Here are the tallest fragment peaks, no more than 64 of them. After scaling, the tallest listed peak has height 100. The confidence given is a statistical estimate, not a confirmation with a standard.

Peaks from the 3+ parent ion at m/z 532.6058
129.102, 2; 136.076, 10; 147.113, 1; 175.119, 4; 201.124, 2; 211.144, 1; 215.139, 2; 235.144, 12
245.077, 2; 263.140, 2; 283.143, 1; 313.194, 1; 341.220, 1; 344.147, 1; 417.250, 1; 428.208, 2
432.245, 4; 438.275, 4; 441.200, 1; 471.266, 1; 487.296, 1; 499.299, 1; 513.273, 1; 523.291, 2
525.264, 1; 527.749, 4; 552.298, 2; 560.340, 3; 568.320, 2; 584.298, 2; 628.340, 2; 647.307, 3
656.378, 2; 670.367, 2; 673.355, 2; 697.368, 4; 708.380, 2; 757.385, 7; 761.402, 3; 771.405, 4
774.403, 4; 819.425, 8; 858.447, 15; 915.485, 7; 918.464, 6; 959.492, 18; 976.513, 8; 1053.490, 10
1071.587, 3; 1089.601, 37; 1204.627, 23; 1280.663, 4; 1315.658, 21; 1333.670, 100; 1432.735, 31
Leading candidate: YVEDITSTNRIER
ID confidence: high
Formula: C67H110N20O25
Monoisotopic mass: 1594.7951 Da
Mass error: +0.3 ppm
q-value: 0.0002
Neutral mass: 1594.796 Da
Ions assigned:
136.076  immonium Y
175.119  y1
215.139  internal-IT
235.144  a2
245.077  internal-ED
263.140  b2
344.147  internal-VED
417.250  y3
670.367  y5-NH3
771.405  y6-NH3
858.447  y7-NH3
959.492  y8-NH3
976.513  y8
1071.587  y9-H2O
1089.601  y9
1204.627  y10
1315.658  y11-H2O
1333.670  y11
1432.735  y12

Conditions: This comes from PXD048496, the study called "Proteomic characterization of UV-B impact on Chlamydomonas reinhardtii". The sample was obtained from Chlamydomonas reinhardtii. Experimental condition: material: cells, membrane-enriched pellet; treatment: UV-B; time: 16 h; medium: High Salt Medium. The protease here was trypsin. Instrument: Q Exactive HF.